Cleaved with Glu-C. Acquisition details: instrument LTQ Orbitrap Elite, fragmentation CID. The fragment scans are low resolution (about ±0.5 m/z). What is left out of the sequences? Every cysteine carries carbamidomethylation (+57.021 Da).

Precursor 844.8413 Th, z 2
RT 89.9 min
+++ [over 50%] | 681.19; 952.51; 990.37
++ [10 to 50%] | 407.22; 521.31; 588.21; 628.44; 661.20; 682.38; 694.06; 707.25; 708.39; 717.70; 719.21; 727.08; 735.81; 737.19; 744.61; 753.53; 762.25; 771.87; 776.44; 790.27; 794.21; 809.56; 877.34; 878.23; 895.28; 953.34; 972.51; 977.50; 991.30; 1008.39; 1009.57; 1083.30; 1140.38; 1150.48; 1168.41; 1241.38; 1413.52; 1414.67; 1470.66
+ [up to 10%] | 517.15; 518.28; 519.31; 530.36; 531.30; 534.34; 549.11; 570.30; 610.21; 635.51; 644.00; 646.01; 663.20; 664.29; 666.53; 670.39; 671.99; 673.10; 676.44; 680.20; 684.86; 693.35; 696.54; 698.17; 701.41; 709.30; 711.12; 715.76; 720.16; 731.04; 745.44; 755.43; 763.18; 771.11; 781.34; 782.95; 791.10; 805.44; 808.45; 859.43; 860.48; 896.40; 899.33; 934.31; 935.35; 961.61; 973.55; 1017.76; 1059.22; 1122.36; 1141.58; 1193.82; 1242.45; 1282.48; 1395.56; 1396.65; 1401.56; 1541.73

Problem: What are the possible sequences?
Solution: SLSCTGMGTICNMGAE, probability 95%

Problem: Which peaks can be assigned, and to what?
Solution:
407.22	y4
531.30	b5-H2O
549.11	b5
588.21	b6-H2O
663.20	y6-H2O
681.19	y6
682.38	y6 iso1
719.21	b7-H2O
737.19	b7
794.21	y7 or b8
877.34	b9-H2O or y8-H2O
895.28	y8 or b9
934.31	y9-H2O
952.51	y9
953.34	y9 iso1
990.37	b10-H2O
991.30	b10-H2O iso1
1008.39	b10
1009.57	b10 iso1
1083.30	y10
1122.36	y11-H2O
1140.38	y11
1150.48	b11-H2O
1168.41	b11
1241.38	y12
1242.45	y12 iso1
1282.48	b12
1395.56	b13-H2O
1396.65	b13-H2O iso1
1401.56	y13
1413.52	b13
1414.67	b13 iso1
1470.66	b14

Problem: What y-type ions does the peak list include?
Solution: y4, y6, y9, y10, y11, y12 and y13.